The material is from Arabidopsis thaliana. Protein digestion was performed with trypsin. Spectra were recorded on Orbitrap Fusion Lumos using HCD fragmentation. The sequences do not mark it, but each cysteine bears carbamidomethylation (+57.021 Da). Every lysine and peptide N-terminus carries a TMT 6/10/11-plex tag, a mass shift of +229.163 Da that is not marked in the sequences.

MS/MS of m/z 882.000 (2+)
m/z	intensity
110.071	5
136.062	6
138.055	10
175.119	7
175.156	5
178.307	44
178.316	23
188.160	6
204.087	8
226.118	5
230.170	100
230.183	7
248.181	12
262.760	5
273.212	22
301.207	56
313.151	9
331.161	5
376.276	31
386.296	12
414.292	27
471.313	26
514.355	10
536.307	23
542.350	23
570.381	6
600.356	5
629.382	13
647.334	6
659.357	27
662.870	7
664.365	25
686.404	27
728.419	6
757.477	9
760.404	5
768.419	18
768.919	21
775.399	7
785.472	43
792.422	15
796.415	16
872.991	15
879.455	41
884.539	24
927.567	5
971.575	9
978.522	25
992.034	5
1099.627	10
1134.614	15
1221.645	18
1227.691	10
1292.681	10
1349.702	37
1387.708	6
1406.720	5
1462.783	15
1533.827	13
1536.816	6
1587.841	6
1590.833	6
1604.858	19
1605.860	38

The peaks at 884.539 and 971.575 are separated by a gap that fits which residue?
Peak-to-peak difference 87.036; matches serine (S), residue mass 87.032.

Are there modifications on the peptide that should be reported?
No modifications to list.

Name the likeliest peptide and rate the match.
AIGASGVVSQQCK [secure]

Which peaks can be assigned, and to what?
230.170 tag ion
301.207 b1
785.472 b7
879.455 y5
1349.702 y11
376.276 y1
686.404 b6
414.292 b2
471.313 b3
978.522 y6
664.365 y3
884.539 b8
536.307 y2
542.350 b4
273.212 a1
1221.645 y9
872.991 precursor-H2O++
792.422 y4
1462.783 y12
1134.614 y8
629.382 b5
386.296 a2
1227.691 b11
514.355 a4
1099.627 b10
1292.681 y10
757.477 a7
971.575 b9
775.399 y4-NH3
647.334 y3-NH3
1387.708 b12